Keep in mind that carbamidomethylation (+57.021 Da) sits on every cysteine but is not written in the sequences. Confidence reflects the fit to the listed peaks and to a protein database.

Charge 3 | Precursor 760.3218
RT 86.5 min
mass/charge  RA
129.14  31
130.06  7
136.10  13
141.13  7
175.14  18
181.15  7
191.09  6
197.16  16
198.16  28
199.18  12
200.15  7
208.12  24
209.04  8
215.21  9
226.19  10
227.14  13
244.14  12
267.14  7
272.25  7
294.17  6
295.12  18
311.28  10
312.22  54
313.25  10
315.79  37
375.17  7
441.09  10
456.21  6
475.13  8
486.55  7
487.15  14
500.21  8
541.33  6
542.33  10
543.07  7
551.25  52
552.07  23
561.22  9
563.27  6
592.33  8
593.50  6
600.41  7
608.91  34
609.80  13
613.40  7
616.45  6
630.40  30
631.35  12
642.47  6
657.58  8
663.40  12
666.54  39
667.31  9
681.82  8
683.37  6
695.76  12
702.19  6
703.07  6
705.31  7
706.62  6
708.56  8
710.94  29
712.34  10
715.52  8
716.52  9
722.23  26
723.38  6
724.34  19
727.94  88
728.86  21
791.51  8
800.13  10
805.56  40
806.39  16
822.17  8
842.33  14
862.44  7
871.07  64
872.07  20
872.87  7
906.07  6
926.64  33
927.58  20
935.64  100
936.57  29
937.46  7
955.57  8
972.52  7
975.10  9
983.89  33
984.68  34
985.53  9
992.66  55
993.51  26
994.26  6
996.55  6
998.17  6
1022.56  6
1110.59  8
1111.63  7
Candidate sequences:
* S[Phospho]KNEMYDDDELNDLGRER (very high)
Explained intensity: 45%
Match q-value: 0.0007
Taxon: Saccharomyces cerevisiae
Observed mass: 2277.944 Da
Peak annotations: [(175.14, "y1"), (630.40, "y5"), (315.79, "y5 2+"), (972.52, "y8"), (551.25, "y9 2+"), (608.91, "y10 2+"), (666.54, "y11 2+"), (805.56, "y13 2+"), (871.07, "y14 2+"), (935.64, "y15 2+"), (992.66, "y16 2+"), (710.94, "b11 2+"), (613.40, "y5-NH3"), (842.33, "y7-NH3"), (955.57, "y8-NH3"), (198.16, "b2-H3PO4"), (312.22, "b3-H3PO4"), (441.09, "b4-H3PO4"), (727.94, "precursor-H3PO4 3+"), (136.10, "immonium Y"), (631.35, "y5 isotope")]

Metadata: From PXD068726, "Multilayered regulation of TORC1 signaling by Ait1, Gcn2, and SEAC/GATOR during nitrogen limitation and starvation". Species: Saccharomyces cerevisiae. Proteins were digested with trypsin. The mass spectrometer was Orbitrap Fusion Lumos. Fragment masses are of low resolution, good to about 0.5 m/z.